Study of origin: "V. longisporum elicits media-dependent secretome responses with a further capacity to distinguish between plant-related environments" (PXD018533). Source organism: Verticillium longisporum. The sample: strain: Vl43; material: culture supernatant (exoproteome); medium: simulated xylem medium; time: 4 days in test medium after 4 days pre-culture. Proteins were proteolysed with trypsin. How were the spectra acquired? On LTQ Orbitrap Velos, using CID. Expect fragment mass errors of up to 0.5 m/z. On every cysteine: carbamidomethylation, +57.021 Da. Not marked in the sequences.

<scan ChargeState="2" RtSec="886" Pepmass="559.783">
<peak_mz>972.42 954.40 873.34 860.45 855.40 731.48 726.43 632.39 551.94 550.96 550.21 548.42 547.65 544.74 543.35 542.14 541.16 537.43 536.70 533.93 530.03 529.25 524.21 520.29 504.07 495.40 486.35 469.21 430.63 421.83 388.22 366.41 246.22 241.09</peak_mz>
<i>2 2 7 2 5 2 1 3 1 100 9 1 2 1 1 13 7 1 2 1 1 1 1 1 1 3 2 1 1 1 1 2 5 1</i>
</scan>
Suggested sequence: EEEVKEEVK (99%)
Monoisotopic mass: 1117.5503 Da
Cleavages seen: 4 of 8
Observed mass: 1117.551 Da
Identified fragments: y(2) +VK at 246.22 | y(5) +KEE at 632.39 | y(6) +V at 731.48 | y(6)++ at 366.41 | y(8)++ +EE at 495.40 | b(7) at 873.34 | b(7)-H2O at 855.40 | prec-H2O++ at 550.96